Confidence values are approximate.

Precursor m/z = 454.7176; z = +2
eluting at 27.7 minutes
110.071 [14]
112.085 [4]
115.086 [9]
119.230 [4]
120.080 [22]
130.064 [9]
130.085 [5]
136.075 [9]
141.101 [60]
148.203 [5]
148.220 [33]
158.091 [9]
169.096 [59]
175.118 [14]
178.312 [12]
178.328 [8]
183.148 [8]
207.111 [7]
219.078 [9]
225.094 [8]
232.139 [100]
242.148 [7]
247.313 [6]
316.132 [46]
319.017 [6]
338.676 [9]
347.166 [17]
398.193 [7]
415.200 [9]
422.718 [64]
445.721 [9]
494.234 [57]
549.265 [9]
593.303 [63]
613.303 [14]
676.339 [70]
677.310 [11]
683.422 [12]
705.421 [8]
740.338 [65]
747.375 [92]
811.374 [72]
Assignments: imm(R-17) at 112.085 | imm(F) at 120.080 | a2 at 141.101 | y1-17 at 158.091 | b2 at 169.096 | y1 at 175.118 | internal AM[Oxidation] at 219.078 | y2 at 232.139 | b3 at 316.132 | y3 at 347.166 | b4 at 415.200 | p-64^2+ at 422.718 | y4 at 494.234 | y5 at 593.303 | y6-64 at 676.339 | y6 at 740.338 | y7-64 at 747.375 | y7 at 811.374
Hits:
* PAM[Oxidation]VFDGR, very strong
Bonds covered: 7 of 7
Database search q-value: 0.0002
Precursor neutral mass: 907.421 Da
Order not shown by the fragments: none

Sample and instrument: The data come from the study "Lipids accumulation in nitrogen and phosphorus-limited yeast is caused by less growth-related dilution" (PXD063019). Species in the dataset: Yarrowia lipolytica and Rhodotorula toruloides. Sample details: strain: IFO0880; material: cells; method: label-free data-dependent acquisition, Orbitrap Fusion Lumos. The enzyme used for digestion was trypsin. Fragmented using HCD.